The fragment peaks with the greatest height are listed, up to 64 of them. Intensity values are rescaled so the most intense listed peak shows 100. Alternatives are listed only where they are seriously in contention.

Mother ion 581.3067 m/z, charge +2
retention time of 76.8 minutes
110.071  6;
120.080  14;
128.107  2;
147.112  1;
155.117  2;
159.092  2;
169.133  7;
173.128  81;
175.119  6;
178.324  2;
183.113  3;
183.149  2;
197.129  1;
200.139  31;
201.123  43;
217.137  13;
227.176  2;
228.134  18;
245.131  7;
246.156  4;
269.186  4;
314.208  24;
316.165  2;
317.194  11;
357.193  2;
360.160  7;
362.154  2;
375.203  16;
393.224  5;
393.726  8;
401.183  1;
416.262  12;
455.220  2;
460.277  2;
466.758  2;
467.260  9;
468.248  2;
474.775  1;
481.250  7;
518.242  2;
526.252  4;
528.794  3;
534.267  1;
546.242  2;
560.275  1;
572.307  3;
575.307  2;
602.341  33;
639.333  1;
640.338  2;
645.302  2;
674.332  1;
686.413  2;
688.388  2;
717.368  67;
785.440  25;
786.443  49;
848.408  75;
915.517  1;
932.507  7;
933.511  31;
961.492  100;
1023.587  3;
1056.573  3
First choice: SILMDWVAAR (high, 99%)
Modifications: none
Calculated monoisotopic mass: 1160.6012 Da
Bond coverage: 8 of 9
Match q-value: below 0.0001
Neutral mass: 1160.599 Da
Peak identities:
  175.119 y1 +R
  246.156 y2 +A
  317.194 y3 +A
  416.262 y4 +V
  602.341 y5 +W
  717.368 y6 +D
  848.408 y7 +M
  961.492 y8 +L
  481.250 y8^2+
  201.123 b2 +SI
  314.208 b3 +L
  560.275 b5 +MD
  1056.573 y9-H2O
  183.113 b2-H2O
  173.128 a2
  572.307 p-H2O^2+
  217.137 int(LM-CO)
  227.176 int(IL)
  245.131 int(LM)
  357.193 int(WVA)
  360.160 int(LMD)
  401.183 int(DWV)
  546.242 int(LMDW)
  159.092 Imm-W

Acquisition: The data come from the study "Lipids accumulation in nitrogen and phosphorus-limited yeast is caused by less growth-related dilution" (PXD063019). Species listed for the study: Yarrowia lipolytica and Rhodotorula toruloides. The sample: strain: IFO0880; material: cells; method: label-free data-dependent acquisition, Orbitrap Fusion Lumos. Protease used: trypsin. For these spectra the fragmentation method was HCD.